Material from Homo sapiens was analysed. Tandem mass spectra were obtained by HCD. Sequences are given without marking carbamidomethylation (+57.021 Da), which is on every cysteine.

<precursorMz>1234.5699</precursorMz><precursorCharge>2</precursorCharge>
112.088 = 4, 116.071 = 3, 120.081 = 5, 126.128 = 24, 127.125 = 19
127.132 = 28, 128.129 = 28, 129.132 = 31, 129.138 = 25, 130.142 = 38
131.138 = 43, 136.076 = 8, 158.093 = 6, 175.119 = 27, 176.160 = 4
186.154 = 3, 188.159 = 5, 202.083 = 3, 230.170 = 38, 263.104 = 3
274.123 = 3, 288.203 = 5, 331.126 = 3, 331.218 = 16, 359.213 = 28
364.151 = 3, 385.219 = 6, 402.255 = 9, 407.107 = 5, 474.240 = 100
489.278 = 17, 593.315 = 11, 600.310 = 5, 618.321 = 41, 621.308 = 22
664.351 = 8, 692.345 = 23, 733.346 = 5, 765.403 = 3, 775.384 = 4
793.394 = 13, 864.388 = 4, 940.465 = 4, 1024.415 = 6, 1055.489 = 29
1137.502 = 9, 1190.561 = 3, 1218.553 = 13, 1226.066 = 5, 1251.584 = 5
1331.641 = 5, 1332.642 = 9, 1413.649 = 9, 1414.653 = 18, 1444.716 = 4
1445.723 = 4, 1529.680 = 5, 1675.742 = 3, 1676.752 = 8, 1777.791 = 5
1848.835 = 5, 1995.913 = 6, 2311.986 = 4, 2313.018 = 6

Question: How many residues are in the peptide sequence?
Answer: The peptide has 20 residues.

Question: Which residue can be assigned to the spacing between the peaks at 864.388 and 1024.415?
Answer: They sit 160.027 apart, and that matches cysteine (C) with carbamidomethylation (residue mass 160.031).

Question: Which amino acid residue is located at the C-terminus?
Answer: R, that is, arginine.

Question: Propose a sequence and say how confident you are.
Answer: TKEDFATFDYILCMDESNLR
Probability correct: 0.90

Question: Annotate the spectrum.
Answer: 112.088: R-NH3 immonium; 120.081: F immonium; 136.076: Y immonium; 158.093: y1-NH3; 175.119: y1; 288.203: y2; 331.126: int ESN; 364.151: int TFD; 385.219: y3-NH3; 407.107: int CMD; 489.278: y4; 600.310: y5-H2O; 618.321: y5; 733.346: y6; 864.388: y7; 1024.415: y8; 1137.502: y9; 1413.649: y11; 1675.742: y13